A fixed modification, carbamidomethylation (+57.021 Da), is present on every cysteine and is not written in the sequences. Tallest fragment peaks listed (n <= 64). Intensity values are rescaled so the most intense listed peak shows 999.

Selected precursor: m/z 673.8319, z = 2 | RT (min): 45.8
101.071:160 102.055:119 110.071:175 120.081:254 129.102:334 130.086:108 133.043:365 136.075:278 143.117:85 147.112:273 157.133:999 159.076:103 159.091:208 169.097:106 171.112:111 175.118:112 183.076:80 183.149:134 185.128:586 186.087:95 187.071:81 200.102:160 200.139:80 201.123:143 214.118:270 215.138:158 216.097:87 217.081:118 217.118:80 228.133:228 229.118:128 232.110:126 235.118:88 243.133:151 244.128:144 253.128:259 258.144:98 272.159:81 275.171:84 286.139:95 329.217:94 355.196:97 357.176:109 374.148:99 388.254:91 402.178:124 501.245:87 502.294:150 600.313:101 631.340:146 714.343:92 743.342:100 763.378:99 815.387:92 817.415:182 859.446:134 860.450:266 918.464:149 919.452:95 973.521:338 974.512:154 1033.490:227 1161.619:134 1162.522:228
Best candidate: ALEDTWENLQK - almost certain
Elemental formula: C59H91N15O21; Calculated monoisotopic mass: 1345.6514 Da; Error: -1.6 ppm; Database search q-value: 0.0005; Neutral mass: 1345.649 Da; Peptide ends: one end was not made by the enzyme; Residues whose order the peaks leave open: A1-L2
Interpreted peaks:
immonium Q 101.071
immonium E 102.055
y1-H2O 129.102
y1-NH3 130.086
y1 147.112
a2 157.133
immonium W 159.091
b2 185.128
y2-NH3 258.144
y2 275.171
ENL internal 357.176
y3 388.254
y4 502.294
y5 631.340
y6 817.415
y7 918.464
y8 1033.490

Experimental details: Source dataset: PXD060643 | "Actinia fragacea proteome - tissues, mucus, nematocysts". The sample analysed here came from Actinia fragacea. The proteins underwent trypsin digestion. Recorded with HCD fragmentation (instrument: Q Exactive HF).